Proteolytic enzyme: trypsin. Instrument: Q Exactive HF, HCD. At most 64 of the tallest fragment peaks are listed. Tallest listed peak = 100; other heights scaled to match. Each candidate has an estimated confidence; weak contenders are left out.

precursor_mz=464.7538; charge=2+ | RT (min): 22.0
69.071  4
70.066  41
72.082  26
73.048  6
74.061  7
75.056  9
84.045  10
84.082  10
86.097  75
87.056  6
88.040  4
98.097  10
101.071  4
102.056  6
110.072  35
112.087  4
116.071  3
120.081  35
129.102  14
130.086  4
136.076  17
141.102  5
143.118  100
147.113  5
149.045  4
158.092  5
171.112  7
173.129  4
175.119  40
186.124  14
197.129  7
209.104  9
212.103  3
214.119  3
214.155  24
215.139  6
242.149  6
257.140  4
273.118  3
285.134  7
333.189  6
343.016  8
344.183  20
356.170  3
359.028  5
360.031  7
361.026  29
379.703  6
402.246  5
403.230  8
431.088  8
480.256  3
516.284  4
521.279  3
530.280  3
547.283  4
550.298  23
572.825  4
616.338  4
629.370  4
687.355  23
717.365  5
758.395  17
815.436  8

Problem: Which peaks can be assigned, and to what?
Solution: 86.097 immonium L/I | 88.040 immonium D | 110.072 immonium H | 112.087 immonium R-NH3 | 120.081 immonium F | 143.118 a(1) | 158.092 y(1)-NH3 | 171.112 b(1) | 175.119 y(1) | 209.104 AH internal | 214.155 a(2) | 242.149 b(2) | 257.140 HF-CO internal | 273.118 y(2)-NH3 | 285.134 HF internal | 344.183 y(5)^2+ | 356.170 AHF internal | 379.703 y(6)^2+ | 403.230 y(3) | 550.298 y(4) | 687.355 y(5) | 758.395 y(6)

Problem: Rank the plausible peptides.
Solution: [+57.0215]-IAHFLDR
Certainty: highly likely

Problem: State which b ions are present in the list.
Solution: b1 and b2.

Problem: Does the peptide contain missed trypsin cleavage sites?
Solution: No.

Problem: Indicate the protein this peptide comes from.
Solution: Eukaryotic translation initiation factor 3 subunit E (EIF3E, P60228), residues 10 to 16.